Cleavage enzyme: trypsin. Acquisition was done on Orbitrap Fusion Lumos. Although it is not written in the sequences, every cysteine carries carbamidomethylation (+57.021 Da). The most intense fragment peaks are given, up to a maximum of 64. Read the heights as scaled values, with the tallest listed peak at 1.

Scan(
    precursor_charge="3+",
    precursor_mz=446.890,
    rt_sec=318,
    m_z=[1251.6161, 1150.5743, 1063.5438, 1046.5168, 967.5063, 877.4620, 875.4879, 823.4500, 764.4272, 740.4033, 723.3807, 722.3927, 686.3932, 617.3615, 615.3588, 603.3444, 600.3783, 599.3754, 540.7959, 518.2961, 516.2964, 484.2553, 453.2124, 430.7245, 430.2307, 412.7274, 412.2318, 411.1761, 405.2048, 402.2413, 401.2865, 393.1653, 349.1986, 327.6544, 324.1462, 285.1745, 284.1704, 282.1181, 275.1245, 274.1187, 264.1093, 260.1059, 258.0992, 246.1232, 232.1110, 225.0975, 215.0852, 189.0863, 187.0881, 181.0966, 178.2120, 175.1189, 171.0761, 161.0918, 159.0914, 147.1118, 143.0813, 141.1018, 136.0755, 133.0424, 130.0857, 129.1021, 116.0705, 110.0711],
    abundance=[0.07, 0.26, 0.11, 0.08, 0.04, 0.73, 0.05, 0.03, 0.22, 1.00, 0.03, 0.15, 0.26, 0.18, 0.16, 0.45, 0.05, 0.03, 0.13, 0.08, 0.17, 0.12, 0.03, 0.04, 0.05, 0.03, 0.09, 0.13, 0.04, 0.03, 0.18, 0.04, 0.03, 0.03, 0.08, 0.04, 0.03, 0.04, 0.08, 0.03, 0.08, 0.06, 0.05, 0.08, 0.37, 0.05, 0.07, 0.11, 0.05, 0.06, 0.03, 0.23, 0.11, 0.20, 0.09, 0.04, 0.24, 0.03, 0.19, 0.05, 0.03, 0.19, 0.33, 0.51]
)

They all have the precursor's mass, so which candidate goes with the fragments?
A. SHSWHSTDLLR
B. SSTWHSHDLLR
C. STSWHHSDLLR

STSWHHSDLLR, listed as C.

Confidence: 99%
Fragment matches: 110.0711 [imm H], 159.0914 [imm W], 161.0918 [a2], 171.0761 [b2-H2O], 175.1189 [y1], 189.0863 [b2], 225.0975 [int HS], 246.1232 [int SW-CO], 274.1187 [int SW], 275.1245 [int HH], 324.1462 [int WH], 393.1653 [int SWH-H2O], 401.2865 [y3], 411.1761 [int SWH], 430.2307 [y7-H2O^2+], 430.7245 [y7-NH3^2+], 603.3444 [y5], 722.3927 [y6-H2O], 723.3807 [y6-NH3], 740.4033 [y6], 877.4620 [y7], 1046.5168 [y8-NH3], 1063.5438 [y8], 1150.5743 [y9], 1251.6161 [y10]